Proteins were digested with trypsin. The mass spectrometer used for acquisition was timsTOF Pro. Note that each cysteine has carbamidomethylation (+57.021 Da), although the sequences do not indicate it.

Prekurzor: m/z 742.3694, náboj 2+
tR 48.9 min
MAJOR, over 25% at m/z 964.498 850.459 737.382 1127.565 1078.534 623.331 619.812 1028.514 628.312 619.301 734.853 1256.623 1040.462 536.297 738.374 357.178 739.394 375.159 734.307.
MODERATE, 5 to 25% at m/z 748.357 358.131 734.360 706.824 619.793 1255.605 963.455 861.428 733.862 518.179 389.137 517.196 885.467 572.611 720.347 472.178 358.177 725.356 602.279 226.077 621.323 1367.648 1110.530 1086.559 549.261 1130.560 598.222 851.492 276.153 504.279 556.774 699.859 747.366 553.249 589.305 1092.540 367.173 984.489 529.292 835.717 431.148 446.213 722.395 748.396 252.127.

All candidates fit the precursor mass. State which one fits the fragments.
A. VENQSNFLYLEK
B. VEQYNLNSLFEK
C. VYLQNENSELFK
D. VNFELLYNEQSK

VEQYNLNSLFEK, choice B. Matched fragment ions of the b and y series: 2 for A, 10 for B, 5 for C and 0 for D.

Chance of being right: 0.99
Marked peaks:
y2 276.153
b3 357.178
y4 536.297
y10-H2O++ 619.301
y10-NH3++ 619.812
y5 623.331
y10++ 628.312
y6-NH3 720.347
p-NH3++ 733.862
p-NH3++ iso1 734.360
y6 737.382
b6 747.366
y7 850.459
y8 964.498
y9-NH3 1110.530
y9 1127.565
y10 1255.605
y11-NH3 1367.648